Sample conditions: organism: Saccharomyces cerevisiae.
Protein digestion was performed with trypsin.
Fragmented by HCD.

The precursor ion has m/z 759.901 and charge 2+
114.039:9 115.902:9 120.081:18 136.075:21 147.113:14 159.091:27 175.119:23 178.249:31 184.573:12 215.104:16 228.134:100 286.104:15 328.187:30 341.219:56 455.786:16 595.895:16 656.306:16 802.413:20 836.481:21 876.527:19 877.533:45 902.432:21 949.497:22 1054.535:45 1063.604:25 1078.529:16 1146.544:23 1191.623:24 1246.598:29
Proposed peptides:
1. VDLLEFAYNHGIK (prob. 0.99)
PTMs: none
Chemical formula: C71H107N17O20
Bond coverage: 6 of 12
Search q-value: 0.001
Neutral mass: 1517.787 Da
Residues whose order the peaks leave open: V1-D2, A7-I12
Fragment annotation: 120.081 [imm. F]; 136.075 [imm. Y]; 147.113 [y1]; 215.104 [b2]; 328.187 [b3]; 802.413 [y7]; 949.497 [y8]; 1078.529 [y9]; 1191.623 [y10]